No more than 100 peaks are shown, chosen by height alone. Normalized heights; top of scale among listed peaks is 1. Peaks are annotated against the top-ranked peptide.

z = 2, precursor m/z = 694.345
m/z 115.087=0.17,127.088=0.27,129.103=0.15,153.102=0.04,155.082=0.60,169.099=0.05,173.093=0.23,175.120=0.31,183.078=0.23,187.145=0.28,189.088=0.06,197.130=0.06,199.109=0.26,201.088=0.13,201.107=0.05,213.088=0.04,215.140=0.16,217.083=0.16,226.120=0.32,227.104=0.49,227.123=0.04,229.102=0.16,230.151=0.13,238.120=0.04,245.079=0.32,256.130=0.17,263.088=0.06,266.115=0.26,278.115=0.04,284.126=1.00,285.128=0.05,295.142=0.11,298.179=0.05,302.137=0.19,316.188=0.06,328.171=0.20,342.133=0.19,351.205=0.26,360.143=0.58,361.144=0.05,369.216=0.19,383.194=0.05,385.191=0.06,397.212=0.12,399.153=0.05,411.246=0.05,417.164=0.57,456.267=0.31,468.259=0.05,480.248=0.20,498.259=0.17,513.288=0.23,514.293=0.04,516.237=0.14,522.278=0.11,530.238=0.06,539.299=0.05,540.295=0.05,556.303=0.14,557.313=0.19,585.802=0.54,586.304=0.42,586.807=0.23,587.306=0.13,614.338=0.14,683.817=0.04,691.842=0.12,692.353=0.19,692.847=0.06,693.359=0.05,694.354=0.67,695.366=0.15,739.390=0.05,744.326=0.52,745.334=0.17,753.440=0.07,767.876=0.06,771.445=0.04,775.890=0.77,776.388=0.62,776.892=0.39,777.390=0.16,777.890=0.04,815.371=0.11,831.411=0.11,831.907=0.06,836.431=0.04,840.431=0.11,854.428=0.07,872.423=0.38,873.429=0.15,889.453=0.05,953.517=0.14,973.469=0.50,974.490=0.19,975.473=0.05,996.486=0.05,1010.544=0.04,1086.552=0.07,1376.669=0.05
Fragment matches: 263.088 is y2; 360.143 is y3; 417.164 is y4; 516.237 is y5; 744.326 is y7; 872.423 is y8; 973.469 is y9; 1086.552 is y10; 201.088 is b2; 302.137 is b3; 245.079 is y2-H2O; 342.133 is y3-H2O; 399.153 is y4-H2O; 183.078 is b2-H2O; 284.126 is b3-H2O; 397.212 is b4-H2O; 498.259 is b5-H2O; 953.517 is b9-H2O; 1010.544 is b10-H2O; 173.093 is a2; 298.179 is internal TLT-H2O; 316.188 is internal TLT; 328.171 is internal PMV; 383.194 is internal VGPE; 385.191 is internal PMVG; 456.267 is internal KPMV; 285.128 is b3-H2O+i; 361.144 is y3+i; 745.334 is y7+i; 873.429 is y8+i
Assignment: EATLTKPMVGPED
Confidence in the match: 99%
Other contenders: nothing close
Modified residues: none; Molecular formula: C59H98N14O22S; Bond coverage: 9 of 12; Protein: Izumo sperm-egg fusion protein 1 (IZUMO1, Q8IYV9); Protein positions: 215-227; Taxon: Homo sapiens; Precursor neutral mass: 1386.675 Da; Order not fixed by the main ion series: E1-A2, P7-M8, E12-D13

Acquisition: The sample analysed here came from Homo sapiens. Fragmentation mode: HCD.